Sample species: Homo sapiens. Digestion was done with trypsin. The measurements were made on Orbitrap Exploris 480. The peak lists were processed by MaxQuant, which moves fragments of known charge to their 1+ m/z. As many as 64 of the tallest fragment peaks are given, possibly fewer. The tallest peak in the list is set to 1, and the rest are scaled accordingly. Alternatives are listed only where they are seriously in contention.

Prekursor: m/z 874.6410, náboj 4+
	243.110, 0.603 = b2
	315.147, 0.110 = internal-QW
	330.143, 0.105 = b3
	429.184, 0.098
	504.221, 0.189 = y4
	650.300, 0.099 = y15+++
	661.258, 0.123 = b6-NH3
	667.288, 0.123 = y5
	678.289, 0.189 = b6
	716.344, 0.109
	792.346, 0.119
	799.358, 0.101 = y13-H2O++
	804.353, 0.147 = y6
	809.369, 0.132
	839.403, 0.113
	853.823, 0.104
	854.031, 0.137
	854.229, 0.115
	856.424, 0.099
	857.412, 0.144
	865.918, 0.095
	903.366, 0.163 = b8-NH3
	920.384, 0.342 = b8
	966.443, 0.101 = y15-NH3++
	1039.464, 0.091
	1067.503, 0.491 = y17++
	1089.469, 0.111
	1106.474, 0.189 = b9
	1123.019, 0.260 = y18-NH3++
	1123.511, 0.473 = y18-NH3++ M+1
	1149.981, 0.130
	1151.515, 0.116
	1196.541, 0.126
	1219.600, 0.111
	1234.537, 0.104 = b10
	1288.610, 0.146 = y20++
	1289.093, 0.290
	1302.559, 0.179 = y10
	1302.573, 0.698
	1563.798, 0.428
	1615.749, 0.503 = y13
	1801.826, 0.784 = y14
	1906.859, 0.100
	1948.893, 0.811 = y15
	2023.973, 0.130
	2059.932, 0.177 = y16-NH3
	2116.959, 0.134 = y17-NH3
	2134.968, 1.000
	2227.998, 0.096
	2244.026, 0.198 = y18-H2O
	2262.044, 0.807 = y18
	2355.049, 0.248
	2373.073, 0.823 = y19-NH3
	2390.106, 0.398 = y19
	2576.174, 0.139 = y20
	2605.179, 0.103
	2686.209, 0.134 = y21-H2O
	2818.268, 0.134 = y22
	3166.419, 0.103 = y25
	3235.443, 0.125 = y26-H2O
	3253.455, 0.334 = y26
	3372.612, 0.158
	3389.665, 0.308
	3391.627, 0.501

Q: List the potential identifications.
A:
* NQSQGYNQWQQGQFWGQKPWSQHYHQGY	confident

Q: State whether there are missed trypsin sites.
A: None present.